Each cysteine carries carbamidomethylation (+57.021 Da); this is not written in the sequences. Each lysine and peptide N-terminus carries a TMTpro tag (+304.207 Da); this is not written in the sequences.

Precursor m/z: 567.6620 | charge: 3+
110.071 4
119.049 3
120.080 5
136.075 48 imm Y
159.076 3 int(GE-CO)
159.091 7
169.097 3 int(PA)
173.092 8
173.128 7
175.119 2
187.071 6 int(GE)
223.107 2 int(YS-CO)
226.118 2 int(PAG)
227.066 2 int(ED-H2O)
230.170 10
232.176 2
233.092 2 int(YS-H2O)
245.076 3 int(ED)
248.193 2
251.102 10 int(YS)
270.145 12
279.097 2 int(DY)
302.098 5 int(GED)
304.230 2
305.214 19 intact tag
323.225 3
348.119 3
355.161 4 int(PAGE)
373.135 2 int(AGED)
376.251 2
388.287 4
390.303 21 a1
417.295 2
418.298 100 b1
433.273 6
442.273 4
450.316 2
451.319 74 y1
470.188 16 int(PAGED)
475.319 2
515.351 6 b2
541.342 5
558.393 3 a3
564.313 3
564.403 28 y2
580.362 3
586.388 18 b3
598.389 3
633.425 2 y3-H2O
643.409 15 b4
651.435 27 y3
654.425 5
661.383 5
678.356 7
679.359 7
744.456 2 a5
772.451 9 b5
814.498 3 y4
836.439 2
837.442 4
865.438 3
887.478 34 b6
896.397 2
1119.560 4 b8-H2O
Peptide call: IPAGEDYSLK
Chance of being right: 99%
Modifications: only the fixed ones | Molecular formula: C65[13C]14H127N13[15N]4O23 | Calculated monoisotopic mass: 1699.9642 Da | Matched intensity: 77% | Cleavages seen: 9 of 9 | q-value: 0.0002 | Protein: Protein SGT1 homolog (Sugt1, Q9CX34) | Residues whose order the peaks leave open: none

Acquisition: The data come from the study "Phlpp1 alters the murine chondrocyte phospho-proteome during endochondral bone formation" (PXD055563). organism=Mus musculus. The sample: material: chondrocytes; extract: total protein (unenriched); fraction: 05. Digestion: trypsin. The peptides were measured on Orbitrap Fusion Lumos.